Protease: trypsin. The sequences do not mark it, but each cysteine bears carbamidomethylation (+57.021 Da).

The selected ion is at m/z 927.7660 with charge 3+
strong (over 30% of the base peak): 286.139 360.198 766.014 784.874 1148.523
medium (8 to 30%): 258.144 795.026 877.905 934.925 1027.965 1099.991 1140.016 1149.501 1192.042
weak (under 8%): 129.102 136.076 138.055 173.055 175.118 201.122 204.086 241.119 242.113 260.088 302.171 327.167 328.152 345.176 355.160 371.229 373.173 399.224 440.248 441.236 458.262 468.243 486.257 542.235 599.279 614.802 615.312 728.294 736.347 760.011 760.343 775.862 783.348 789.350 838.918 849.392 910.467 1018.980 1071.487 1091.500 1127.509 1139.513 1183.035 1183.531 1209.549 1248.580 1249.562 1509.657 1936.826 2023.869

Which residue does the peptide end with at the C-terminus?
Arginine (R).

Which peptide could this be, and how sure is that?
DGLLSPGSWNGEPGGEGSRPATPSDGAGR (secure)

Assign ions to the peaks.
173.06 → b(2)
175.12 → y(1)
201.12 → int. LS
242.11 → int. SPG
258.14 → a(3)
260.09 → int. SDG
286.14 → b(3)
360.20 → y(4)
371.23 → a(4)
399.22 → b(4)
458.26 → a(5)
468.24 → b(5)-H2O
486.26 → b(5)
542.24 → int. PGSWN
614.80 → y(13)^2+
736.35 → y(16)^2+
775.86 → y(17)-H2O^2+
784.87 → y(17)^2+
849.39 → y(18)^2+
877.91 → y(19)^2+
934.93 → y(20)^2+
1027.97 → y(21)^2+
1071.49 → y(22)^2+
1099.99 → y(23)^2+
1139.51 → y(24)-H2O^2+
1140.02 → y(24)-NH3^2+
1148.52 → y(24)^2+
1183.04 → y(25)-H2O^2+
1183.53 → y(25)-NH3^2+
1192.04 → y(25)^2+
1248.58 → y(26)^2+

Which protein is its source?
Junctophilin-2 (Jph2, Q9ET78), residues 497 to 525.

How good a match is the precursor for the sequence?
Computed m/z 927.7656, giving +0.4 ppm error.

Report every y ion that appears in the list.
y1, y4, y13, y16, y17, y18, y19, y20, y21, y22, y23, y24, y25 and y26.